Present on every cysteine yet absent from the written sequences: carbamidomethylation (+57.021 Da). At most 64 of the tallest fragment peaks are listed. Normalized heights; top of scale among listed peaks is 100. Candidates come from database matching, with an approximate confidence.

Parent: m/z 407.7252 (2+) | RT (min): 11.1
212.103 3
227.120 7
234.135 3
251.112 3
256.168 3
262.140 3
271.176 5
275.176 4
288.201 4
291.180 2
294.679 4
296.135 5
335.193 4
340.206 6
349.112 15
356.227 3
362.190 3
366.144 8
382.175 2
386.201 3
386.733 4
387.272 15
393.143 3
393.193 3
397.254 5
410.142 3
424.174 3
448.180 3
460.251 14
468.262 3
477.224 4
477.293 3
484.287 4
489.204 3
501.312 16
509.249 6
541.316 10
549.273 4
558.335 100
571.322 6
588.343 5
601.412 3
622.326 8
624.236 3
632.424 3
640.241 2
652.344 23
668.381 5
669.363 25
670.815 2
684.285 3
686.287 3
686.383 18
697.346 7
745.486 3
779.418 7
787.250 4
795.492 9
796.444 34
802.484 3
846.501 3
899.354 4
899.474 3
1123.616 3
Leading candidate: QQGNVLR
Confidence: 0.90
Molecular formula: C33H59N13O11 | Calculated monoisotopic mass: 813.4457 Da | Precursor mass error: -12.1 ppm | From protein: Phosphate-selective porin O and P (SAMN05444388_11164, A0A1M7EWZ4) | Position in protein: 418-424 | Observed mass: 813.436 Da | Residues whose order the peaks leave open: L6-R7
What each peak is: 288.201 y2 | 387.272 y3 | 501.312 y4 | 558.335 y5 | 686.383 y6 | 271.176 y2-NH3 | 484.287 y4-NH3 | 541.316 y5-NH3 | 669.363 y6-NH3 | 335.193 y6-NH3++ | 296.135 b3-H2O | 509.249 b5-H2O | 622.326 b6-H2O

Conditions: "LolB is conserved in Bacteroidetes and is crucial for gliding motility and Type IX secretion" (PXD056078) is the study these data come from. The sample was taken from Flavobacterium johnsoniae. The protease used was trypsin. Measured on timsTOF Pro.